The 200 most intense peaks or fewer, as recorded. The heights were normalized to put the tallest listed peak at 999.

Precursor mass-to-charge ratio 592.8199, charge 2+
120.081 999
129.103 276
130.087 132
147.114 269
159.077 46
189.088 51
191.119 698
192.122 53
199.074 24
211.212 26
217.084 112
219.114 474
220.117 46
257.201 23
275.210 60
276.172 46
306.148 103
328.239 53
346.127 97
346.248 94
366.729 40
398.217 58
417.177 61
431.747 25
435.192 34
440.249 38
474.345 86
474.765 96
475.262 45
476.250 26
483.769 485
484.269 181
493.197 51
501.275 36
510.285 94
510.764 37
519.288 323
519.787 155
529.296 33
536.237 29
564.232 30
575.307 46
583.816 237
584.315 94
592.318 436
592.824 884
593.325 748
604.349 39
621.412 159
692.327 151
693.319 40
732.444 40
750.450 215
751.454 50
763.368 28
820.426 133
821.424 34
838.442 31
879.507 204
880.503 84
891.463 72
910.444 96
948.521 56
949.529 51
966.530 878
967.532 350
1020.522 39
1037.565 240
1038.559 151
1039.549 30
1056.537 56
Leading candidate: FASEEFKAKK - strong, 90%
PTMs: none
Formula: C55H85N13O16
Calculated mass: 1183.6237 Da
Cleavages seen: 9 of 9
Source protein: Branched-chain amino acid ABC transporter substrate-binding protein (C3Y92_15025, A0A4P6HST2)
Observed mass: 1183.625 Da
Residues whose order the peaks leave open: none
Ion assignments: immonium F (120.08), y1-H2O (129.10), y1-NH3 (130.09), y1 (147.11), int. AS (159.08), int. SE-CO (189.09), a2 (191.12), a2 iso1 (192.12), int. SE-H2O (199.07), int. SE (217.08), b2 (219.11), b2 iso1 (220.12), y2-H2O (257.20), y2 (275.21), int. FK (276.17), b3 (306.15), y3-H2O (328.24), int. SEE (346.13), y3 (346.25), y6-H2O++ (366.73), b4-H2O (417.18), y7-NH3++ (431.75), b4 (435.19), y7++ (440.25), y4 (474.35), y8-H2O++ (474.77), int. EFKA (476.25), y8++ (483.77), y8++ iso1 (484.27), int. SEEF (493.20), y9-H2O++ (510.29), b9-H2O++ (510.76), y9++ (519.29), y9++ iso1 (519.79), a5 (536.24), b5 (564.23), prec-H2O++ (583.82), prec-H2O++ iso1 (584.32), prec++ (592.82), prec++ iso1 (593.33), y5 (621.41), y6-H2O (732.44), y6 (750.45), y6 iso1 (751.45), y7 (879.51), y7 iso1 (880.50), b8 (910.44), y8-H2O (948.52), y8-H2O iso1 (949.53), y8 (966.53), y8 iso1 (967.53), b9-H2O (1020.52), y9 (1037.57)

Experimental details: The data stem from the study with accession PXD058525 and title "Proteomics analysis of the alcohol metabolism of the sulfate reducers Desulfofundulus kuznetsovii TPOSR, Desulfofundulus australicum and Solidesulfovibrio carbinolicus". Protein cleavage by trypsin. Tandem mass spectra were obtained on Orbitrap Exploris 480 by means of HCD fragmentation.